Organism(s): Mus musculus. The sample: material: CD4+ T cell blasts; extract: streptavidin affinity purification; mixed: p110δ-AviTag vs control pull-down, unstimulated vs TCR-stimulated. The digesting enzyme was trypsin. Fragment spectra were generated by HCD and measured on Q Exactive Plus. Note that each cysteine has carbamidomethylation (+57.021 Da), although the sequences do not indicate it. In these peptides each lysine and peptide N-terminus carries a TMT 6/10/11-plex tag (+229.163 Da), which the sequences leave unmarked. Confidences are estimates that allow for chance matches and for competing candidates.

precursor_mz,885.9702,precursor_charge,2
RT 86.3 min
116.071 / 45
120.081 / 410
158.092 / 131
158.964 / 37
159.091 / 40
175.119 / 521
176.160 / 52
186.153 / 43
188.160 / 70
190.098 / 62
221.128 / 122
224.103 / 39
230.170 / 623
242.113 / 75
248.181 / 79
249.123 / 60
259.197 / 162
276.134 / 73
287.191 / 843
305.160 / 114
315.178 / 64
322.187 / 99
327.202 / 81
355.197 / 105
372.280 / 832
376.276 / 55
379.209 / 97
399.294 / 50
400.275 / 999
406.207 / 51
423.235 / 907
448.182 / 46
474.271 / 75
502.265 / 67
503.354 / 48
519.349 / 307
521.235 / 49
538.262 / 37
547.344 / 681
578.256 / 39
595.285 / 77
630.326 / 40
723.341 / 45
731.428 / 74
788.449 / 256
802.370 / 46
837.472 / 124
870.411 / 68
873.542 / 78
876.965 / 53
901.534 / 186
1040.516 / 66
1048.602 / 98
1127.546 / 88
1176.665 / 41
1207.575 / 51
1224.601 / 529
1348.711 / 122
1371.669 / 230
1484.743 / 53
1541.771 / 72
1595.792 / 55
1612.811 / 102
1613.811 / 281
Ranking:
* GIFPSGLFQGDTFR (0.99)
Modified residues: only the fixed ones
Elemental formula: C80[13C]4H124N19[15N]O22
Monoisotopic mass: 1769.9304 Da
Error: -2.5 ppm
Share of listed intensity explained: 86%
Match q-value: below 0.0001
Protein's organism: Mus musculus
Explained peaks:
116.071 / 45 = unassigned
120.081 / 410 = immonium F
158.092 / 131 = y1-NH3
158.964 / 37 = unassigned
159.091 / 40 = unassigned
175.119 / 521 = y1
176.160 / 52 = unassigned
186.153 / 43 = unassigned
188.160 / 70 = unassigned
190.098 / 62 = unassigned
221.128 / 122 = internal TF-CO
224.103 / 39 = internal PSG-H2O
230.170 / 623 = tag ion
242.113 / 75 = internal PSG
248.181 / 79 = unassigned
249.123 / 60 = internal TF
259.197 / 162 = a1
276.134 / 73 = internal FQ
287.191 / 843 = b1
305.160 / 114 = y2-NH3
315.178 / 64 = unassigned
322.187 / 99 = y2
327.202 / 81 = unassigned
355.197 / 105 = internal PSGL
372.280 / 832 = a2
376.276 / 55 = unassigned
379.209 / 97 = unassigned
399.294 / 50 = unassigned
400.275 / 999 = b2
406.207 / 51 = y3-NH3
423.235 / 907 = y3
448.182 / 46 = internal FQGD
474.271 / 75 = unassigned
502.265 / 67 = internal PSGLF
503.354 / 48 = unassigned
519.349 / 307 = a3
521.235 / 49 = y4-NH3
538.262 / 37 = y4
547.344 / 681 = b3
578.256 / 39 = y5-NH3
595.285 / 77 = y5
630.326 / 40 = internal PSGLFQ
723.341 / 45 = y6
731.428 / 74 = b5
788.449 / 256 = b6
802.370 / 46 = unassigned
837.472 / 124 = unassigned
870.411 / 68 = y7
873.542 / 78 = a7
876.965 / 53 = parent-H2O²⁺
901.534 / 186 = b7
1040.516 / 66 = y9
1048.602 / 98 = b8
1127.546 / 88 = y10
1176.665 / 41 = b9
1207.575 / 51 = y11-NH3
1224.601 / 529 = y11
1348.711 / 122 = b11
1371.669 / 230 = y12
1484.743 / 53 = y13
1541.771 / 72 = unassigned
1595.792 / 55 = unassigned
1612.811 / 102 = unassigned
1613.811 / 281 = unassigned